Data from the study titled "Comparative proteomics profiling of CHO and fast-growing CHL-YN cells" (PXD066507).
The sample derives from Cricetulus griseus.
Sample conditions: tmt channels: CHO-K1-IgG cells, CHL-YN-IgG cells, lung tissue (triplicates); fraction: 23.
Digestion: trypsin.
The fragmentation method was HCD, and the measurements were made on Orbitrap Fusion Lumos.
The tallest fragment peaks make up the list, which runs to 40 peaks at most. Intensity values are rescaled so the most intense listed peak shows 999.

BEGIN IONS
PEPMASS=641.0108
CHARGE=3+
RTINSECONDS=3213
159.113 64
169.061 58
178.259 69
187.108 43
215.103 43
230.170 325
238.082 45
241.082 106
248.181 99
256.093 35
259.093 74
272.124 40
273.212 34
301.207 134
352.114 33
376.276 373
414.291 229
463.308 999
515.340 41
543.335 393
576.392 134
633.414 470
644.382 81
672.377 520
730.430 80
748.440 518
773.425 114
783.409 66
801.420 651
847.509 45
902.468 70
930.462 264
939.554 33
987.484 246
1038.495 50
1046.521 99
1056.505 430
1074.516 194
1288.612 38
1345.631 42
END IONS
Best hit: [TMT6plex]-ALEEEEGSVDGLSK[TMT6plex]
Probability: 0.99
Modifications: a TMT 6/10/11-plex tag on the N-terminus and a TMT 6/10/11-plex tag on K14; Calculated mass: 1920.0093 Da; Matched intensity: 94%; Bond coverage: 13 of 13; Measured neutral mass: 1920.011 Da; Order taken from the database: none
Peak labels: 376.276 is y1; 463.308 is y2; 576.392 is y3; 633.414 is y4; 748.440 is y5; 847.509 is y6; 301.207 is b1; 414.291 is b2; 543.335 is b3; 672.377 is b4; 801.420 is b5; 930.462 is b6; 987.484 is b7; 1074.516 is b8; 1288.612 is b10; 1345.631 is b11; 730.430 is y5-H2O; 783.409 is b5-H2O; 1056.505 is b8-H2O; 273.212 is a1; 515.340 is a3; 644.382 is a4; 773.425 is a5; 902.468 is a6; 1046.521 is a8; 159.113 is internal SV-CO; 187.108 is internal SV; 215.103 is internal VD; 241.082 is internal EE-H2O; 259.093 is internal EE; 272.124 is internal VDG; 230.170 is whole tag